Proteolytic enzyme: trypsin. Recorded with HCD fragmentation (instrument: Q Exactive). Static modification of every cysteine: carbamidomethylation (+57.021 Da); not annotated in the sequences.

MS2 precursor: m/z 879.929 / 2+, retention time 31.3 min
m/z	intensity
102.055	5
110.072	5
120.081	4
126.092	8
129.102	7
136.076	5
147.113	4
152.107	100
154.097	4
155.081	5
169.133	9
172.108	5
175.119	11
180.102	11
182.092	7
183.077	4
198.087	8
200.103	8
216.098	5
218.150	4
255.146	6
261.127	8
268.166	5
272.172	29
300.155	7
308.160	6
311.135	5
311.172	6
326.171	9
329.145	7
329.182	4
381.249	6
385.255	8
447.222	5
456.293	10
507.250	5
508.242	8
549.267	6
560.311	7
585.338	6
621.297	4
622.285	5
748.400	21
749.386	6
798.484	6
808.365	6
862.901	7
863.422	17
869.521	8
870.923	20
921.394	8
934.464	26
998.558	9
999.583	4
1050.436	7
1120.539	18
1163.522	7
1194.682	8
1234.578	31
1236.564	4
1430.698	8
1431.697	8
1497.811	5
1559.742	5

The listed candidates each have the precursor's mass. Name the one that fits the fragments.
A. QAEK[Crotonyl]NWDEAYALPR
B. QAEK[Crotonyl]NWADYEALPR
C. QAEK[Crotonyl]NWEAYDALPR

Chosen: B (QAEK[Crotonyl]NWADYEALPR). Matched b and y ions stand at 11 for A, 14 for B and 11 for C.

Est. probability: 0.99
Explained peaks: 175.119 -> y1; 272.172 -> y2; 385.255 -> y3; 456.293 -> y4; 585.338 -> y5; 748.400 -> y6; 863.422 -> y7; 934.464 -> y8; 1120.539 -> y9; 1234.578 -> y10; 1430.698 -> y11; 1559.742 -> y12; 200.103 -> b2; 329.145 -> b3; 255.146 -> y2-NH3; 182.092 -> b2-H2O; 183.077 -> b2-NH3; 311.135 -> b3-H2O; 507.250 -> b4-H2O; 508.242 -> b4-NH3; 621.297 -> b5-H2O; 622.285 -> b5-NH3; 808.365 -> b6-NH3; 172.108 -> a2; 870.923 -> p-H2O++; 308.160 -> int. EK[Crotonyl]-H2O; 311.172 -> int. K[Crotonyl]N; 326.171 -> int. EK[Crotonyl]; 102.055 -> imm(E); 136.076 -> imm(Y); 1431.697 -> y11 iso1